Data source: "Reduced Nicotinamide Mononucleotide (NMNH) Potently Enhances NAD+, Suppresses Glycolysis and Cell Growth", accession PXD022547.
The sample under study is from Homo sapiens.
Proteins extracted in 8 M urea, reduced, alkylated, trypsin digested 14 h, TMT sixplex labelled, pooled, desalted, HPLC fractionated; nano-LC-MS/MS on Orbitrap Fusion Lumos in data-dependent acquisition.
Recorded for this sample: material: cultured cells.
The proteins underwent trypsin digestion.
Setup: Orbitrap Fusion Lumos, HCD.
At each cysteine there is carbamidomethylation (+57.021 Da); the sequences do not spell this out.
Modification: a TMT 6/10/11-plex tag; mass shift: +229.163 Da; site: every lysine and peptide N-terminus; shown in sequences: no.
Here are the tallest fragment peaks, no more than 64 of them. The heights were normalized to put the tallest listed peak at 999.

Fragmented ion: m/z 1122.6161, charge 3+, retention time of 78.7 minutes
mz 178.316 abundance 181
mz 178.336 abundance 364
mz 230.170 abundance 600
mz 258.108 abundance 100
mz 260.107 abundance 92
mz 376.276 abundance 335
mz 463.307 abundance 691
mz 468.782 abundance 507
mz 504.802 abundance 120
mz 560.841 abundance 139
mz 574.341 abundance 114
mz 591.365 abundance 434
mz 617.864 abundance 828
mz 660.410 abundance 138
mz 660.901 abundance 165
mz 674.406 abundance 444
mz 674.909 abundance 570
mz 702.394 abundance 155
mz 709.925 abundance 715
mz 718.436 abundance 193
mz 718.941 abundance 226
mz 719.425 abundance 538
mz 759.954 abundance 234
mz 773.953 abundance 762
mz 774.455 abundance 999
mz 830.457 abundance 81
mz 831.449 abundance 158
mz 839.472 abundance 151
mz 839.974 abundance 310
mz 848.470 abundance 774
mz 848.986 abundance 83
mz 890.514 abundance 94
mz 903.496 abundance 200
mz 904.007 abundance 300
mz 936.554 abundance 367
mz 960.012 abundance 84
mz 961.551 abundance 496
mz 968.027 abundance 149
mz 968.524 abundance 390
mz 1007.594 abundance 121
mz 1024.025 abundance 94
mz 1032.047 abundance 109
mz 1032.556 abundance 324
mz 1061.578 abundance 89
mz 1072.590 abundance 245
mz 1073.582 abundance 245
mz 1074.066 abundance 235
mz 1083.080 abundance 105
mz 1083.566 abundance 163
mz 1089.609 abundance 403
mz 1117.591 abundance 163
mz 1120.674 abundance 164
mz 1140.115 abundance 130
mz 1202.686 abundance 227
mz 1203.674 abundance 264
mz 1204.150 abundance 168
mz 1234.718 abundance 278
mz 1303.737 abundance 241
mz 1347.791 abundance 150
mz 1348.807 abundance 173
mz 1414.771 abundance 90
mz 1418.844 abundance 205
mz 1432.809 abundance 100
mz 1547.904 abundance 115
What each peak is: 376.276 is y(1); 463.307 is y(2); 591.365 is y(3); 719.425 is y(4); 848.470 is y(5); 961.551 is y(6); 1089.609 is y(7); 1202.686 is y(8); 1303.737 is y(9); 936.554 is b(4); 468.782 is b(4)^2; 1007.594 is b(5); 1120.674 is b(6); 560.841 is b(6)^2; 1234.718 is b(7); 617.864 is b(7)^2; 1347.791 is b(8); 674.406 is b(8)^2; 1418.844 is b(9); 709.925 is b(9)^2; 773.953 is b(10)^2; 839.472 is b(11)^2; 903.496 is b(12)^2; 968.027 is b(13)^2; 1032.047 is b(14)^2; 574.341 is y(3)-17; 702.394 is y(4)-17; 830.457 is y(5)-18; 831.449 is y(5)-17; 1072.590 is y(7)-17; 1414.771 is y(10)-17; 1073.582 is b(15)-18^2; 1074.066 is b(15)-17^2; 258.108 is internal QE; 260.107 is internal QM; 230.170 is whole tag; 674.909 is b(8)^2 iso1; 774.455 is b(10)^2 iso1
Top candidate: YAKDALNLAQMQEQTLQLEQQSK
Match confidence: very strong
Could also be: none in contention
Molecular formula: C138[13C]12H248N35[15N]3O46S; Error: -0.1 ppm; Explained intensity: 73%; Bonds covered: 19 of 22; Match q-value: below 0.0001; From protein: ATPase family AAA domain-containing protein 3A (ATAD3A, Q9NVI7); Taxon: Homo sapiens; Neutral mass: 3364.826 Da; Stretches of unproven order: Y1-D4